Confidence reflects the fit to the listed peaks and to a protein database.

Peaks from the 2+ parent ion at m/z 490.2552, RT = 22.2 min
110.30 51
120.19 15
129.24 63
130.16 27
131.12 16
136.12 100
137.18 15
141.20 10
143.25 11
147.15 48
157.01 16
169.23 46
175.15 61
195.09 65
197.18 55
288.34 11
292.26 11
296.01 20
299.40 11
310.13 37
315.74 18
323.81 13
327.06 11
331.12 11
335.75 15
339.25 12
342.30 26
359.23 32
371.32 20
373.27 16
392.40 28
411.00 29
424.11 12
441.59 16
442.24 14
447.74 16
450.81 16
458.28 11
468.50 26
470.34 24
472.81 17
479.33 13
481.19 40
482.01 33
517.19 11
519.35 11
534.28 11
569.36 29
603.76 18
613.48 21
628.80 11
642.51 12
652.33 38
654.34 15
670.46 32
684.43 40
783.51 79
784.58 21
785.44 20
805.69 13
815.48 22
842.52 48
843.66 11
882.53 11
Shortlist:
- HGFGAVTYK (99%)
Modified residues: none | Elemental formula: C46H66N12O12 | Precursor mass error: +3.6 ppm | Bond coverage: 7 of 8 | Precursor neutral mass: 978.496 Da | Residues the ladder does not order: G4-A5
Interpreted peaks:
mz,ion
120.19,F immonium
129.24,y1-H2O
136.12,Y immonium
147.15,y1
195.09,b2
292.26,y2-H2O
310.13,y2
342.30,b3
470.34,b5
481.19,prec-H2O++
569.36,b6
652.33,b7-H2O
670.46,b7
815.48,b8-H2O
842.52,y8
843.66,y8 13C

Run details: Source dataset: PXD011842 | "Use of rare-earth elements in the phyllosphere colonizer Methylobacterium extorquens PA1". Origin (species): Methylorubrum extorquens PA1. Conditions of this sample: strain: PA1; material: bacterial cells; setting: in planta (Arabidopsis thaliana phyllosphere). enzyme=trypsin. Fragmentation by HCD; spectra measured on Orbitrap Fusion. Fragment masses are of low resolution, good to about 0.5 m/z.